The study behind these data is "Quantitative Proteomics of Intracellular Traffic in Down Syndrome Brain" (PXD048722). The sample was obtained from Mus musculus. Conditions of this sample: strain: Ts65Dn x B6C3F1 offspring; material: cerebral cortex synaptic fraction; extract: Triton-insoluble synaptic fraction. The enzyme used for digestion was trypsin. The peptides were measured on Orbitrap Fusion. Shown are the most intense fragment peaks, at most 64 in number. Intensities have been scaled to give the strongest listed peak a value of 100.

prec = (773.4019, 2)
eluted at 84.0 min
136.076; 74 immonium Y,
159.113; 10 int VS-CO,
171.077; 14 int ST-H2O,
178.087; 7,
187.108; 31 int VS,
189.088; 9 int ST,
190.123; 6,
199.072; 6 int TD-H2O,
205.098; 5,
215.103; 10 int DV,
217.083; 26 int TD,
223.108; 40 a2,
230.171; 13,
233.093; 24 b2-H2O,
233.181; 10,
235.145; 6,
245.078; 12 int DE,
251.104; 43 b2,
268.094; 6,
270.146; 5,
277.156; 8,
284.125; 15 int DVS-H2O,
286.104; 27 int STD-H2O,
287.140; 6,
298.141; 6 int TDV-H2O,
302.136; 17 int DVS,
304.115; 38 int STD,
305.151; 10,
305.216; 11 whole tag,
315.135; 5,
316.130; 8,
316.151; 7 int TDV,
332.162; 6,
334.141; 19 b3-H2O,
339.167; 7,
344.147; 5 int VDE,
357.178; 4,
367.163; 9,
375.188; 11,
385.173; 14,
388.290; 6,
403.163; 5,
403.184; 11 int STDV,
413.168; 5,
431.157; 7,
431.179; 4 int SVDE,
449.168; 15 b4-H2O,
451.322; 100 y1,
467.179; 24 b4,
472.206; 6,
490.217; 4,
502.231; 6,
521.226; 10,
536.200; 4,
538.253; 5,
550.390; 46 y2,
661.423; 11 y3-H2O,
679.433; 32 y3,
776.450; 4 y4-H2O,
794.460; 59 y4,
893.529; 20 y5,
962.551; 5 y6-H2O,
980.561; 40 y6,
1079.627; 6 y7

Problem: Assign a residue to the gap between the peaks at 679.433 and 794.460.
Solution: The interval measures 115.027 and matches aspartate (D), residue mass 115.027.

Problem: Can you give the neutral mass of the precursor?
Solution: (m/z − 1.00728) × 2 = 1544.789 Da.

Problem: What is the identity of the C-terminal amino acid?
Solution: Lysine (K).

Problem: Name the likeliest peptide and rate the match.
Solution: YSTDVSVDEVK[TMTpro] (99%)

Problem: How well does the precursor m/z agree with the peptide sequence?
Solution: Calculated m/z 773.4020 implies an error of -0.1 ppm.